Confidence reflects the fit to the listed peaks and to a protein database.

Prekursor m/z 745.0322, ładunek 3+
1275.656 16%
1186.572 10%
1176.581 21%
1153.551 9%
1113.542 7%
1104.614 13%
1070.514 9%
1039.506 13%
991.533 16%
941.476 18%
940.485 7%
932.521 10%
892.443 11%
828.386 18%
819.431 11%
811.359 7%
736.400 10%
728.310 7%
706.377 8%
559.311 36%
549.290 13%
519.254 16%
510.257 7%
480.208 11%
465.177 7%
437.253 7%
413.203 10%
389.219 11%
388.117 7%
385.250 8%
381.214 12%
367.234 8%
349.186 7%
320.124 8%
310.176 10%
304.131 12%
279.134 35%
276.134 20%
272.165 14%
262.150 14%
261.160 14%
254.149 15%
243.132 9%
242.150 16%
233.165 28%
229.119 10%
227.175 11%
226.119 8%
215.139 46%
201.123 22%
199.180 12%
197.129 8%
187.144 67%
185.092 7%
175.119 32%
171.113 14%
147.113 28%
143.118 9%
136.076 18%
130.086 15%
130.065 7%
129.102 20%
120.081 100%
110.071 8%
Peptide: LFQLDSAIQM(ox)ELW(kyn)QEAYK
Match confidence: probable, 85%
Alternatives: other (unlikely, 15%)
Modified residues: oxidation on M10 and oxidation to kynurenine on W13 | Matched intensity: 32% | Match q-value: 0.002
Ion assignments:
120.081 imm(F)
233.165 a2
147.113 y1
129.102 y1-18
136.076 imm(Y)
941.476 y7
828.386 y6
130.086 y1-17
261.160 b2
381.214 y3
389.219 b3
310.176 y2
1070.514 y8
1153.551 y9-64
510.257 y4
811.359 y6-17

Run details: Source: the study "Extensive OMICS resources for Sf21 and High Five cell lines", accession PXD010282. The study's record names Spodoptera frugiperda and Trichoplusia ni. Experimental condition: strain: Sf21; material: cells; extract: tryptic peptides, high pH reversed-phase prefractionated; method: MaxQuant Andromeda peak list, HCD FTMS. The digest was prepared with trypsin. Multiply charged fragments may be listed at their singly charged m/z, since the data were charge-deconvoluted.